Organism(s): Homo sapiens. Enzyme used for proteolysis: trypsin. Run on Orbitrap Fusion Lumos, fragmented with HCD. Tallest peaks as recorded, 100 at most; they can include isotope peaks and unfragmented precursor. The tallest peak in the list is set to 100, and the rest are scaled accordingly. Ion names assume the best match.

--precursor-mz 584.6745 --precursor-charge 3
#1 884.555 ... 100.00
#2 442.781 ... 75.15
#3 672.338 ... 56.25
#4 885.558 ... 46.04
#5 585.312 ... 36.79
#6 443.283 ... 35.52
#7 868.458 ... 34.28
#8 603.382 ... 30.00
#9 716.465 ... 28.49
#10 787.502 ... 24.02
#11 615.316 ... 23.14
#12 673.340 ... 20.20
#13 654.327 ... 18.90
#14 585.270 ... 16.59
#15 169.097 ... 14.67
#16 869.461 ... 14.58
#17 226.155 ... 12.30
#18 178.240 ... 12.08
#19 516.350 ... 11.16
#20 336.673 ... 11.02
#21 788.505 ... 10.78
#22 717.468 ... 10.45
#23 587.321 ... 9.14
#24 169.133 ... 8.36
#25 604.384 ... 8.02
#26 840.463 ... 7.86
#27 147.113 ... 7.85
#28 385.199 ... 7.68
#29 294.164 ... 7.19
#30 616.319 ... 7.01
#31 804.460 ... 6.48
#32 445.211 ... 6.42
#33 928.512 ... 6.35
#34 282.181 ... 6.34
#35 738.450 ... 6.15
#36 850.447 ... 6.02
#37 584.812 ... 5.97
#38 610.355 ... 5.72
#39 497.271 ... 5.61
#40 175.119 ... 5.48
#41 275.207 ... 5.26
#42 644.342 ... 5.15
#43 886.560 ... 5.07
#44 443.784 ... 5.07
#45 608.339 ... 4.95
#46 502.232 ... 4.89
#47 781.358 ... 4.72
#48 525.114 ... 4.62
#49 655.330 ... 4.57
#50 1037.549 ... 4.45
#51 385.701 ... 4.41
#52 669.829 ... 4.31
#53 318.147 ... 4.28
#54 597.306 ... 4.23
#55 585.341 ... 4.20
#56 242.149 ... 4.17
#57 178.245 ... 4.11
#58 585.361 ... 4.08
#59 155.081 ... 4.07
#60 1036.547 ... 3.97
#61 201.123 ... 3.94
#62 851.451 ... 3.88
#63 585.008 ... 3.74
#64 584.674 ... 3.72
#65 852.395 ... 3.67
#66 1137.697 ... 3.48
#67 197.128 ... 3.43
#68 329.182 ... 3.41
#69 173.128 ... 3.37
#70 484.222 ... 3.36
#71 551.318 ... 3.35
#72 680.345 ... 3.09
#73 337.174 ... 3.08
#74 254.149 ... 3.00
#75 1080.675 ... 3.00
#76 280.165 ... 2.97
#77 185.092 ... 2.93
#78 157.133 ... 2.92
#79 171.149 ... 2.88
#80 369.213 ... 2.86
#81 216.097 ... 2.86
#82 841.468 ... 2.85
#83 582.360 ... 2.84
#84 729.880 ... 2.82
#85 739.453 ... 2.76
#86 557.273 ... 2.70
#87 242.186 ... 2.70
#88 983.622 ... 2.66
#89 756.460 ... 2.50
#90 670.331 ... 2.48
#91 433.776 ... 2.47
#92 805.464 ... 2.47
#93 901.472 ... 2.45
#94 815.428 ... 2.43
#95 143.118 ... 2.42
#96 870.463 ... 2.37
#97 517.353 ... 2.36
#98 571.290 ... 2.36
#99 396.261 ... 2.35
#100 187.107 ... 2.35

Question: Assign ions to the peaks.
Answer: y9 (884.56), y9^2 (442.78), b7 (672.34), y9 13C (885.56), y9^2 13C (443.28), b9 (868.46), y6 (603.38), y7 (716.47), y8 (787.50), b6 (615.32), b7 13C (673.34), b7-H2O (654.33), int PA (169.10), b9 13C (869.46), y5 (516.35), y8 13C (788.51), y7 13C (717.47), a6 (587.32), int PV-CO (169.13), y6 13C (604.38), a9 (840.46), y1 (147.11), b6 13C (616.32), b9-CH4SO (804.46), b4 (445.21), int PAI (282.18), b9-H2O (850.45), int PAISGA (497.27), y2 (275.21), a7 (644.34), y9 13C2 (886.56), y9^2 13C2 (443.78), b7-CH4SO (608.34), b5 (502.23), b7-H2O 13C (655.33), b11 13C (1037.55), int IM(ox)G (318.15), b6-H2O (597.31), p^3 13C2 (585.34), int GAL (242.15), int GP (155.08), b11 (1036.55), int SI (201.12), b9-H2O 13C (851.45), p^3 13C (585.01), p^3 (584.67), y12 (1137.70), int PV (197.13), int AISG (329.18), int SI-CO (173.13), b5-H2O (484.22), b6-CH4SO (551.32), int GPV (254.15), y11 (1080.68), b3-H2O (280.17), b2 (185.09), int PAIS (369.21), int SGA (216.10), a9 13C (841.47), int LK (242.19), y10 (983.62), y9-H2O^2 (433.78), b9-CH4SO 13C (805.46), b9 13C2 (870.46), y5 13C (517.35)

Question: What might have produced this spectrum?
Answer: PSIM(ox)GIGPVPAISGALKK [99%]

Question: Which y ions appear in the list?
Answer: y1, y2, y5, y6, y7, y8, y9, y10, y11 and y12.

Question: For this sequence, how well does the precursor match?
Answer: Error +0.1 ppm vs. calculated m/z 584.6745.